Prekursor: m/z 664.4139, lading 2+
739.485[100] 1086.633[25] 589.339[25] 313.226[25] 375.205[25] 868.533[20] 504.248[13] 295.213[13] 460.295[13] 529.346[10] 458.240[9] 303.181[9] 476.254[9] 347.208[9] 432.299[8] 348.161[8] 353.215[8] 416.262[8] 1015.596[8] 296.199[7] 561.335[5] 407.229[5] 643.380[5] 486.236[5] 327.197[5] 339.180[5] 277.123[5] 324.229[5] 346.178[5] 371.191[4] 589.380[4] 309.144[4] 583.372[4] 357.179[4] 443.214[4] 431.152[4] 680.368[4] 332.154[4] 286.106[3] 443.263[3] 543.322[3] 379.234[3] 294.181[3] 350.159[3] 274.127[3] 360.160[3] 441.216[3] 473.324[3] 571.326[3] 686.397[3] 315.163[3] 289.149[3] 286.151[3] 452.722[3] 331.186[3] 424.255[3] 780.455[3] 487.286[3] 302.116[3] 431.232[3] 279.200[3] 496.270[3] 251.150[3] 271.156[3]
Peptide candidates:
#1 LKAFEPILLAGR (prob. 99%)
Mods: none
Formula: C63H106N16O15
Intensity explained: 60%
Backbone bonds with an ion: 8 of 11
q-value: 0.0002
Order not shown by the fragments: L1-K2, A10-R12
Peak identities: y7 at 739.485 | y10 at 1086.633 | b5 at 589.339 | b3 at 313.226 | y8 at 868.533 | b3-H2O at 295.213 | b4 at 460.295 | y5 at 529.346 | y3 at 303.181 | internal KAFE at 476.254 | internal KAF at 347.208 | a4 at 432.299 | y4 at 416.262 | y9 at 1015.596 | b3-NH3 at 296.199 | internal PIL at 324.229 | b4-NH3 at 443.263 | b5-H2O at 571.326 | b6 at 686.397 | y3-NH3 at 286.151

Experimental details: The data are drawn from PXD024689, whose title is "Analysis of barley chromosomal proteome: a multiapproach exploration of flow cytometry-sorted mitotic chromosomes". Source organism: Hordeum vulgare. Experimental condition: strain: Morex. Digestion: trypsin. The data come from maXis.